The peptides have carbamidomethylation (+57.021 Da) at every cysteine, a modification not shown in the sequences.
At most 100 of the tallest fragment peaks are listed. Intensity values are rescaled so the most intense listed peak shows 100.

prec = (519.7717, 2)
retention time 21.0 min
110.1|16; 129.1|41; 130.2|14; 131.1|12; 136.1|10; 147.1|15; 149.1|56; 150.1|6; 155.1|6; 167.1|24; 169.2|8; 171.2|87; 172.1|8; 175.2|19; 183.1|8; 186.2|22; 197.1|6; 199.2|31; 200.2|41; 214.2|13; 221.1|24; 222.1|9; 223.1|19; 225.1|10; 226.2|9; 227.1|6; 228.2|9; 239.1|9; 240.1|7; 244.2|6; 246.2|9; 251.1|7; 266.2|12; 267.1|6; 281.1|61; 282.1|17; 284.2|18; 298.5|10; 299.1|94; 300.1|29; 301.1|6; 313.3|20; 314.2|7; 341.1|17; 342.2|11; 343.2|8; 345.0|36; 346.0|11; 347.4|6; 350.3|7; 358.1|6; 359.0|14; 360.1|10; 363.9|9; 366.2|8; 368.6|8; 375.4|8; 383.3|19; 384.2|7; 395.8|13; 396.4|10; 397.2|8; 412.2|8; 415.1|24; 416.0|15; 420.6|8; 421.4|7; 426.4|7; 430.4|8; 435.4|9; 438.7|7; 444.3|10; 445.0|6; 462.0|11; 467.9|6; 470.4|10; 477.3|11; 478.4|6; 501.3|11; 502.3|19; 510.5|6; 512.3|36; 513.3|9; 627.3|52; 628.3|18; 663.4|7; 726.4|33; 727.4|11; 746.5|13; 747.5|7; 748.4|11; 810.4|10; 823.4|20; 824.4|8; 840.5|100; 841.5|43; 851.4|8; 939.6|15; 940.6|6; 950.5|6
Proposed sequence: VVNVDEHAR (near certain)
Elemental formula: C43H71N15O15 | Precursor mass error: +3.3 ppm | Taxon: Trypanosoma brucei | Neutral mass: 1037.529 Da | Residues the ladder does not order: none
Annotation: immonium H 110.1, a2+ 171.2, y1+ 175.2, b2+ 199.2, y2-H2O+ 228.2, y2+ 246.2, b3+ 313.3, y6++ 363.9, y3+ 383.3, y3+ 13C 384.2, b4+ 412.2, y8++ 470.4, y4+ 512.3, y4+ 13C 513.3, y5+ 627.3, y5+ 13C 628.3, y6+ 726.4, y6+ 13C 727.4, y7-NH3+ 823.4, y7-NH3+ 13C 824.4, y7+ 840.5, y7+ 13C 841.5, y8+ 939.6, y8+ 13C 940.6

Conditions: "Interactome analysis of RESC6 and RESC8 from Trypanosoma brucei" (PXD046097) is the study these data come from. The specimen is from Trypanosoma brucei. Recorded for this sample: strain: procyclic form 29-13; material: mitochondrial extract; extract: streptavidin pulldown of biotinylated proteins; genotype: RESC8-TurboID, RESC14 RNAi. Proteolytic enzyme: trypsin. Measured on Orbitrap Fusion Lumos (HCD). Expect fragment mass errors of up to 0.5 m/z.